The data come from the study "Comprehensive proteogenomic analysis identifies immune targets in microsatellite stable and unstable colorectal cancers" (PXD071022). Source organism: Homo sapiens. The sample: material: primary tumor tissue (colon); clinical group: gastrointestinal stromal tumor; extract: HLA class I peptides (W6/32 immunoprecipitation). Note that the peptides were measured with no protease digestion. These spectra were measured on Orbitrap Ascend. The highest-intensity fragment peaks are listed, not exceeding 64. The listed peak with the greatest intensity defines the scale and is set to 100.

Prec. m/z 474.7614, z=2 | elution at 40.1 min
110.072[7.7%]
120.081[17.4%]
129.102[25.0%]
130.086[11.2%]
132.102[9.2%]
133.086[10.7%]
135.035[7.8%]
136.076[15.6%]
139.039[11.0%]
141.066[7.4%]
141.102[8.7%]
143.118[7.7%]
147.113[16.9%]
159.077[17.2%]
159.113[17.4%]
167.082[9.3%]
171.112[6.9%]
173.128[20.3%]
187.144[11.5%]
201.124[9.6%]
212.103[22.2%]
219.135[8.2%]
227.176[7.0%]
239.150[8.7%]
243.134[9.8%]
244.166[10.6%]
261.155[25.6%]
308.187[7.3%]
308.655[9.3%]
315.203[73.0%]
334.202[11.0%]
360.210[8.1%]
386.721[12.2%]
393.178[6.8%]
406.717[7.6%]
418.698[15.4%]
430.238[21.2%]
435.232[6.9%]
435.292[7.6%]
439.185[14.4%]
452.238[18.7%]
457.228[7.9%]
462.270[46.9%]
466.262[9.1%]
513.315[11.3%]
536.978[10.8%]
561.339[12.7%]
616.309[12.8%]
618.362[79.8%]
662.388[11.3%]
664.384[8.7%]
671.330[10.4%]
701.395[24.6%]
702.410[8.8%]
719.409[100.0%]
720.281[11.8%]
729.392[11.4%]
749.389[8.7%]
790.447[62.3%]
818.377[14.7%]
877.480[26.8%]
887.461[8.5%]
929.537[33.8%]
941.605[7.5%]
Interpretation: ASATGVFPAK
Confidence in the match: 0.99
Alternatives: none in contention
PTMs: none
Formula: C43H69N11O13
Theoretical neutral mass: 947.5076 Da
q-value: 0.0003
Assigned peaks:
m/z 120.081: imm(F)
m/z 129.102: y(1)-18
m/z 130.086: y(1)-17
m/z 141.066: b(2)-18
m/z 147.113: y(1)
m/z 159.077: b(2)
m/z 201.124: y(2)-17
m/z 212.103: b(3)-18
m/z 315.203: y(3)
m/z 360.210: y(7)(2+)
m/z 386.721: y(8)-18(2+)
m/z 430.238: y(9)-18(2+)
m/z 462.270: y(4)
m/z 561.339: y(5)
m/z 616.309: b(7)-18
m/z 618.362: y(6)
m/z 701.395: y(7)-18
m/z 719.409: y(7)
m/z 790.447: y(8)
m/z 877.480: y(9)